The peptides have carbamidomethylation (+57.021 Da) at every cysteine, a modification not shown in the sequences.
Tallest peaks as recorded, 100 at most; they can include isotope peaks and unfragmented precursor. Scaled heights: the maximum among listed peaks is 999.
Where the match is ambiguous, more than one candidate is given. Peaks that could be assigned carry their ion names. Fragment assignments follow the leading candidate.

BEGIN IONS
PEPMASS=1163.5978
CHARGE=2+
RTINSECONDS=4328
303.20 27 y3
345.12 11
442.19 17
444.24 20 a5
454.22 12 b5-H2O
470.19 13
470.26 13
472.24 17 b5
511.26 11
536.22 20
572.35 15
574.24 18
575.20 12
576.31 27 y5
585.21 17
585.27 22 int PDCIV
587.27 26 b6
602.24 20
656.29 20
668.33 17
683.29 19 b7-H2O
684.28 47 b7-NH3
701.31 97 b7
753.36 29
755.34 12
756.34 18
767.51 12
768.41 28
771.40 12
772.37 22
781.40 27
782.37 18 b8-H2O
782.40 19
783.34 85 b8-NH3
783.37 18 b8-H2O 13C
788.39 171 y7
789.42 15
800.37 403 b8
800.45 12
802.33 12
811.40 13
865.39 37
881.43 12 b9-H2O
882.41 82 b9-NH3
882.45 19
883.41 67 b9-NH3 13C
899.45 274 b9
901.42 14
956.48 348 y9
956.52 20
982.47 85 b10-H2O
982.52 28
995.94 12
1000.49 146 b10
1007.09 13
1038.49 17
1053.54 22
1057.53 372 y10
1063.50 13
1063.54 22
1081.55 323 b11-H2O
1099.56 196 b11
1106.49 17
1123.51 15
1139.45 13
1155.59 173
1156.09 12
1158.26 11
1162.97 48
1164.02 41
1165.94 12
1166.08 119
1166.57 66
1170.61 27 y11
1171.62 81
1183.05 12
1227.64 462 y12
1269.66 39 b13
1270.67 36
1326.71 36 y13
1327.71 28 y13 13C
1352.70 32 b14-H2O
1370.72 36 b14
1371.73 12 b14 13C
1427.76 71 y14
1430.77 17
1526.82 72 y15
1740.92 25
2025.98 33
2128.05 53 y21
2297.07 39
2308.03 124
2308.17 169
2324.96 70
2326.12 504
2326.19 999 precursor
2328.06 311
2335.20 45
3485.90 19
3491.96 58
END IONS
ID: VVDSADNVVTVGITPAPDCIVGK - high, 99%
Elemental formula: C100H168N26O35S
Monoisotopic mass: 2325.1886 Da
Precursor mass error: -3.3 ppm
Bonds covered: 14 of 22
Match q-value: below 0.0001

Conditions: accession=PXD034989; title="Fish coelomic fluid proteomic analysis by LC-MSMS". Peptides were generated by digestion with trypsin. Source instrument: timsTOF Pro.